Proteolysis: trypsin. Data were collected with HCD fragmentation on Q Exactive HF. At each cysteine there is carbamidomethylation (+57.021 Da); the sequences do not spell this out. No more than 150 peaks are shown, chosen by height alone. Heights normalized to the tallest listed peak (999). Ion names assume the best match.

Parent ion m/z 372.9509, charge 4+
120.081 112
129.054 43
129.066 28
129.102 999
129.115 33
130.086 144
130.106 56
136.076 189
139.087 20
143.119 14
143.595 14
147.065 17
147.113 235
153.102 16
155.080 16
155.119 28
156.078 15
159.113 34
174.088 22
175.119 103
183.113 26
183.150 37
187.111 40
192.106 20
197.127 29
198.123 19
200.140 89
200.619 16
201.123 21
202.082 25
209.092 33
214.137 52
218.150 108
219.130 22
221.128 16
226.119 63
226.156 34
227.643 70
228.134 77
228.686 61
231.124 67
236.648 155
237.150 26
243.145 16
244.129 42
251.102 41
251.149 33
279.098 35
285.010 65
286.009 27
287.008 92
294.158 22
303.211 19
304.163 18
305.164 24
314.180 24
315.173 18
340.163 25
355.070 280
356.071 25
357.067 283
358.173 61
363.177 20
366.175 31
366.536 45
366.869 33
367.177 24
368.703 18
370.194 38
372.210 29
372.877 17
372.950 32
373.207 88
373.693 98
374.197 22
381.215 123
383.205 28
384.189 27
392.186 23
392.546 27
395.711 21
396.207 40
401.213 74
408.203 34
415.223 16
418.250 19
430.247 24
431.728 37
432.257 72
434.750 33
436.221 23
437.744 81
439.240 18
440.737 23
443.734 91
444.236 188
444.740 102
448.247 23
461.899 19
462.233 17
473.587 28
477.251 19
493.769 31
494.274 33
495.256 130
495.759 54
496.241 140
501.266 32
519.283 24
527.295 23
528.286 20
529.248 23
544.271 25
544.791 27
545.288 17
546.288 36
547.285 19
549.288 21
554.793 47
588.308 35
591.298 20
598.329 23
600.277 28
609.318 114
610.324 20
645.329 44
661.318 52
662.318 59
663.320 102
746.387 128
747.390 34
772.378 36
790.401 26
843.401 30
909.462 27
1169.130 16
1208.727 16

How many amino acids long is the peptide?
Residue count: 13.

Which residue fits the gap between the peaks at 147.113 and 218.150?
Taking the difference yields 71.037, in agreement with alanine (A), residue mass 71.037.

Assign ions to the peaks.
129.10 = y1-H2O, 130.09 = y1-NH3, 130.11 = y1-H2O+i, 136.08 = imm. Y, 147.11 = y1, 183.11 = b2-NH3, 192.11 = b4-H2O²⁺, 200.14 = b2, 201.12 = y2-NH3, 218.15 = y2, 294.16 = b8³⁺, 305.16 = y5²⁺, 314.18 = b3, 366.18 = int(HID), 370.19 = b10³⁺, 372.95 = prec⁴⁺, 381.22 = y3, 383.21 = b4-H2O, 384.19 = b4-NH3, 392.55 = y10³⁺, 401.21 = b4, 431.73 = b8-H2O²⁺, 437.74 = y7²⁺, 440.74 = b8²⁺, 494.27 = int(DKHI), 495.26 = y8²⁺, 495.76 = y8²⁺+i, 496.24 = y4, 544.79 = y9²⁺, 545.29 = y9²⁺+i, 554.79 = b10²⁺, 588.31 = y10²⁺, 609.32 = y5, 610.32 = y5+i, 645.33 = y11²⁺, 663.32 = b12-NH3²⁺, 746.39 = y6, 747.39 = y6+i

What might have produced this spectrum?
AKNSVDKHIDYAK
Est. probability: 0.99
Also possible: none

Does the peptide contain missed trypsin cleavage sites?
Yes, 2: after K2 and K7.

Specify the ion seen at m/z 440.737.
Identity of m/z 440.737: b8²⁺ - the first 8 residues (AKNSVDKH), charge 2+.